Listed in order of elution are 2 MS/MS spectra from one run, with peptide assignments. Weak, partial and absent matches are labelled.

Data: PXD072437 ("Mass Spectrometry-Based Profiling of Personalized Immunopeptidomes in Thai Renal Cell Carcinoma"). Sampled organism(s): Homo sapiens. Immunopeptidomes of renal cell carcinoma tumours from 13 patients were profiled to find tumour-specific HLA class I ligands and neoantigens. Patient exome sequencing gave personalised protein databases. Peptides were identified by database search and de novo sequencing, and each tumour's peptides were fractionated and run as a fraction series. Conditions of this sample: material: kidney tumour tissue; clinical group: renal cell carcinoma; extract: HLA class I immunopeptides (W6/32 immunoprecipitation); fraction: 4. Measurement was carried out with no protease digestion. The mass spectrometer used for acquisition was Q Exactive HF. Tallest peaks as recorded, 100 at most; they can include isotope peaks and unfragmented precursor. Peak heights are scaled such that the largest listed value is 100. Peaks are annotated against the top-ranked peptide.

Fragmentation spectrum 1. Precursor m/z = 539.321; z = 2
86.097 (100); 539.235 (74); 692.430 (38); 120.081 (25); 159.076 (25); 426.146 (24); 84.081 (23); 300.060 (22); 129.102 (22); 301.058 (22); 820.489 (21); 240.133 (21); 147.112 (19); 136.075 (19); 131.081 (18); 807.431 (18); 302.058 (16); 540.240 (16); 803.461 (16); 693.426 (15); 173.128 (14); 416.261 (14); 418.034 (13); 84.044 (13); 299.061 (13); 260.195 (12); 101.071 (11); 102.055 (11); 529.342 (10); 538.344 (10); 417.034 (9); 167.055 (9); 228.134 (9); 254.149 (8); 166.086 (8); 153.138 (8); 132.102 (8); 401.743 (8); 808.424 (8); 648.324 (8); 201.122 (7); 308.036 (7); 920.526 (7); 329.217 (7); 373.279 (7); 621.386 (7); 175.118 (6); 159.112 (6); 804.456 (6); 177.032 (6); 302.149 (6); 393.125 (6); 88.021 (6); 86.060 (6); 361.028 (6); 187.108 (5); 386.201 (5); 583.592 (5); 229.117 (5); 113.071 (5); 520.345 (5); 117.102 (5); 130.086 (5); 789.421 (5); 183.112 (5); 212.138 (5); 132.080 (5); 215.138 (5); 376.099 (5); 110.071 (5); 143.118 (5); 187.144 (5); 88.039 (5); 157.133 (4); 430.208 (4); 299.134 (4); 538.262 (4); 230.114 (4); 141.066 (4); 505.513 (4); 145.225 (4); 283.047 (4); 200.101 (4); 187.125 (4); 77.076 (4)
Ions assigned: 147.11 (y1 +K) | 260.20 (y2 +L) | 373.28 (y3 +I) | 520.35 (y4 +F) | 692.43 (y6 +AT) | 820.49 (y7 +Q) | 159.08 (b2 +GT) | 386.20 (b4 +VQ) | 129.10 (y1-H2O) | 130.09 (y1-NH3) | 803.46 (y7-NH3) | 401.74 (y7-H2O++) | 141.07 (b2-H2O) | 240.13 (b3-H2O) | 131.08 (a2) | 84.04 (immonium Q-NH3) | 84.08 (immonium K-NH3) | 86.10 (immonium L/I) | 101.07 (immonium Q) | 120.08 (immonium F)
Candidate: GTVQATFILK (98%)
Mods: none

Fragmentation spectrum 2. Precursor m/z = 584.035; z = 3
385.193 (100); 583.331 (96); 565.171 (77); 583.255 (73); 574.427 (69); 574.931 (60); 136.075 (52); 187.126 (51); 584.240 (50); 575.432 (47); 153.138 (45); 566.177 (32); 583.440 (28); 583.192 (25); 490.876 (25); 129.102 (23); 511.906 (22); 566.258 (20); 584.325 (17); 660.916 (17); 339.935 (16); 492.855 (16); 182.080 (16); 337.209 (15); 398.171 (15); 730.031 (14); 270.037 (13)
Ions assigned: none
Candidate: none found